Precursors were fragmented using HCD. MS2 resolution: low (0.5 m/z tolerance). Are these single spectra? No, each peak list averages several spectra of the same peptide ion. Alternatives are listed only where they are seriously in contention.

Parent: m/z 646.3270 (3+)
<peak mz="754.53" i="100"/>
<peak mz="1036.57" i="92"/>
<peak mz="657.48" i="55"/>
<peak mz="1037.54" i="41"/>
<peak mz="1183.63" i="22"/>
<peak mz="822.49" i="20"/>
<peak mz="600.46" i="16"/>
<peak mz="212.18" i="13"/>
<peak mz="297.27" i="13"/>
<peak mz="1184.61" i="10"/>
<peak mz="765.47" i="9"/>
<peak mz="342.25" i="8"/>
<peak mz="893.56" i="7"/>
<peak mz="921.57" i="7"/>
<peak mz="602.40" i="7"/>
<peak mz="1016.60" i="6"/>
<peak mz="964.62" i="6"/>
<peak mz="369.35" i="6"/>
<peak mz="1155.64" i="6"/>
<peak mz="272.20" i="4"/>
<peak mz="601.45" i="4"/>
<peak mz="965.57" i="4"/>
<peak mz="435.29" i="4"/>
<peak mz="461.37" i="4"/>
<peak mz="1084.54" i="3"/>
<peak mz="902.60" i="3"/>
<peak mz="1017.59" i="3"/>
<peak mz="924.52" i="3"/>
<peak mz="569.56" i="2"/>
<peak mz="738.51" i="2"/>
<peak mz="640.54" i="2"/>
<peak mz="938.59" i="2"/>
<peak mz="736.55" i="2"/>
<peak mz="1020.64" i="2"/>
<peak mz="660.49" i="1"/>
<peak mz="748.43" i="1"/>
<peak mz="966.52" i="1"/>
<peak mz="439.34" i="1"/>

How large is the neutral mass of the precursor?
1935.959 Da, obtained as 3 × (m/z − 1.00728).

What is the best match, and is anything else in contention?
ANRPYYGVDFPGGLPTGR - 0.99

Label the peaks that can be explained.
272.20 y5²⁺, 600.46 y6, 657.48 y7, 754.53 y8, 1016.60 y10, 342.25 b3, 439.34 b4, 602.40 b5, 765.47 b6, 822.49 b7, 921.57 b8, 461.37 b8²⁺, 1036.57 b9, 1183.63 b10, 736.55 y8-H2O, 924.52 y17-H2O²⁺, 893.56 a8, 601.45 y6+i, 1017.59 y10+i, 1037.54 b9+i, 1184.61 b10+i

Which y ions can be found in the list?
y5, y6, y7, y8 and y10.